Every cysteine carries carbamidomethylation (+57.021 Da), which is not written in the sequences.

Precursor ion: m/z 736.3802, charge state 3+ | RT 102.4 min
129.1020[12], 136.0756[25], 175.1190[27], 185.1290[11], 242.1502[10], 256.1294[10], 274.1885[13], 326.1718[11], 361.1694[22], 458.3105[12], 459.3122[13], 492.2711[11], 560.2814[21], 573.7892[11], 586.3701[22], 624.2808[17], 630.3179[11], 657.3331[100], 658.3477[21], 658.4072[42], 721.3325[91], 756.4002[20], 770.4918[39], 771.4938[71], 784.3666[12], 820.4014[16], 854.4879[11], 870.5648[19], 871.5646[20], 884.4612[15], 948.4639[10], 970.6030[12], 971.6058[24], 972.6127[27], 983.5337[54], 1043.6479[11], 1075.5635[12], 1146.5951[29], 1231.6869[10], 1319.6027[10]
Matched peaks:
| m/z | ion |
|---|---|
| 175.1190 | y1 +R |
| 624.2808 | y6 |
| 721.3325 | y7 +P |
| 361.1694 | y7²⁺ |
| 820.4014 | y8 +V |
| 948.4639 | y9 +Q |
| 658.3477 | y18³⁺ |
| 854.4879 | b8 |
| 983.5337 | b9 +E |
| 492.2711 | b9²⁺ |
| 1146.5951 | b10 +Y |
| 560.2814 | y6-CH4SO |
| 657.3331 | y7-CH4SO |
| 756.4002 | y8-CH4SO |
| 884.4612 | y9-CH4SO |
| 256.1294 | int PSA |
| 326.1718 | int PVE |
| 136.0756 | imm. Y |
Best candidate: FSRPGLPVEYLQVPSASM(ox)GR
Confidence: probable
Not ruled out: none close
Mods: oxidation on M18 | Chemical formula: C98H155N27O29S | Precursor error: -0.8 ppm | Matched intensity: 55% | Bond coverage: 9 of 19 | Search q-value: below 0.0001 | Residues whose order the peaks leave open: F1-S2, R3-V8, S15-G19
Another precursor seems to contribute: KTDDVAGDGTTTATVLAQALVR [z=3] - y2 274.1885, y4 458.3105, y5 586.3701, y7 770.4918, y9 970.6030

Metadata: Sample source (organism): Mycobacterium tuberculosis H37Rv. Proteins were cut into peptides with trypsin. Mass spectrometer: Orbitrap Eclipse.